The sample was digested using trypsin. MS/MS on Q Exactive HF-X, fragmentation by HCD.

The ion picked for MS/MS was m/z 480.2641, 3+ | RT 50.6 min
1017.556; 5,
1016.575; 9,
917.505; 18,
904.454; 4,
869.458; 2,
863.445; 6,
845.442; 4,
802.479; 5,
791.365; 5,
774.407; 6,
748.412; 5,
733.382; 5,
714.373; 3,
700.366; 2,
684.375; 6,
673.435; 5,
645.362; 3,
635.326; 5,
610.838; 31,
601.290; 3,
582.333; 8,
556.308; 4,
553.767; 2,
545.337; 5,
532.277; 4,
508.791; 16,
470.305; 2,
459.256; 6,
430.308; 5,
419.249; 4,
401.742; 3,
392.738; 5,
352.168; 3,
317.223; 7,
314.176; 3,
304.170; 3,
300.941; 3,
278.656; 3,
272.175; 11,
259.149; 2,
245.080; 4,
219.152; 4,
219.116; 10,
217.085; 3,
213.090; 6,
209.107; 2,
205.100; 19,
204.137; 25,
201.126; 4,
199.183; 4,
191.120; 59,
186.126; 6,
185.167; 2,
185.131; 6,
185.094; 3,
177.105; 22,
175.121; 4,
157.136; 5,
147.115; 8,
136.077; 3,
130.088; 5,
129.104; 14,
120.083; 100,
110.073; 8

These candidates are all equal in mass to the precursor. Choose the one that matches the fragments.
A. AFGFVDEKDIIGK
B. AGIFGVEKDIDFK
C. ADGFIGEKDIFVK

Best fit: A
How many b and y ions match? 15 for A, 2 for B and 2 for C.

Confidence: high, 99%
Identified fragments: [(147.115, "y1"), (204.137, "y2"), (317.223, "y3"), (430.308, "y4"), (545.337, "y5"), (673.435, "y6"), (802.479, "y7"), (401.742, "y7²⁺"), (917.505, "y8"), (459.256, "y8²⁺"), (1016.575, "y9"), (508.791, "y9²⁺"), (582.333, "y10²⁺"), (610.838, "y11²⁺"), (684.375, "y12²⁺"), (219.116, "b2"), (129.104, "y1-H2O"), (130.088, "y1-NH3"), (186.126, "y2-H2O"), (392.738, "y7-H2O²⁺"), (191.120, "a2"), (177.105, "internal FG-CO"), (205.100, "internal FG"), (217.085, "internal DE-CO"), (245.080, "internal DE"), (304.170, "internal GFV"), (352.168, "internal FGF"), (470.305, "internal KDII"), (120.083, "F immonium")]